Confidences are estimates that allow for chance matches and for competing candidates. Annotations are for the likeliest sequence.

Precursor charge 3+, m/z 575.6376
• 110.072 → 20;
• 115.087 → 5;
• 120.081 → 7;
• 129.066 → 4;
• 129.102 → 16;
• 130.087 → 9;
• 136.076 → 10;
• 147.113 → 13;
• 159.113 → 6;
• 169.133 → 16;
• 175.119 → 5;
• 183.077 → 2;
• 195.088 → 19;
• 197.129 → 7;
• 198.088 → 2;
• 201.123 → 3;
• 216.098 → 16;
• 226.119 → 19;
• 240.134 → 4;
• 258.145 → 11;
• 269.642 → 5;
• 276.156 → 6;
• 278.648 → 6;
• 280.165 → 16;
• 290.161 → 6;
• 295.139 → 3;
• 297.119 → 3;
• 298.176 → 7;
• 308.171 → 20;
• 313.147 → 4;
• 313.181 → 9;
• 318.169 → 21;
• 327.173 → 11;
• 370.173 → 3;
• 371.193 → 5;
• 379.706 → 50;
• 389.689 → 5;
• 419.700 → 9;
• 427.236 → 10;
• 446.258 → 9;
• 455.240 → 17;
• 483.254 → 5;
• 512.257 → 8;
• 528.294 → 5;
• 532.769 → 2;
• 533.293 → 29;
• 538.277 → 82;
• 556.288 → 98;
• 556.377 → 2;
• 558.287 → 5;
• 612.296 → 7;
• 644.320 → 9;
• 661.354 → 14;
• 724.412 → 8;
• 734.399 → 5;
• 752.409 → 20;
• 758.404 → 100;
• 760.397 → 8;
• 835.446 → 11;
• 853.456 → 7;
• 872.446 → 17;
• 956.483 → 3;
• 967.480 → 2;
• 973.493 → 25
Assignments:
110.072	imm H
120.081	imm F
129.102	y1-H2O
130.087	y1-NH3
147.113	y1
169.133	int. PV-CO
195.088	b2
197.129	int. PV
198.088	int. TN-H2O
201.123	int. VT
216.098	int. TN
226.119	int. PQ
258.145	y2-H2O
269.642	b5-H2O²⁺
276.156	y2
278.648	b5²⁺
280.165	int. TPV-H2O
290.161	b3-H2O
298.176	int. TPV
308.171	b3
318.169	b6-H2O²⁺
327.173	b6²⁺
370.173	int. PQSG
371.193	y7-NH3²⁺
379.706	y7²⁺
427.236	b8²⁺
446.258	y4
455.240	b4
483.254	int. PQSGL
528.294	a5
533.293	y5
538.277	b5-H2O
556.288	b5
612.296	int. PQSGLE
644.320	y6-NH3
661.354	y6
724.412	a7
734.399	b7-H2O
752.409	b7
758.404	y7
835.446	b8-H2O
853.456	b8
872.446	y8
973.493	y9
Putative IDs:
1) HGIFTPVTNPQSGLEK, probability 99%
Modified residues: none
Elemental formula: C77H121N21O24
Theoretical neutral mass: 1723.8893 Da
Mass error: +0.9 ppm
Matched intensity: 89%
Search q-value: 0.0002
From protein: Plasminogen (PLG, A0ABI7ZLQ3)
Location: 515-530
Observed mass: 1723.891 Da
Stretches of unproven order: H1-G2, G13-L14

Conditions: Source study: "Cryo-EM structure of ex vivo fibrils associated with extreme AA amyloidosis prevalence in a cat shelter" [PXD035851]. This sample is of Felis catus origin. Experimental condition: strain: domestic short hair; material: kidney; health: AA amyloidosis with renal failure; setting: animal shelter. Digestion: trypsin. Measured on Q Exactive (HCD).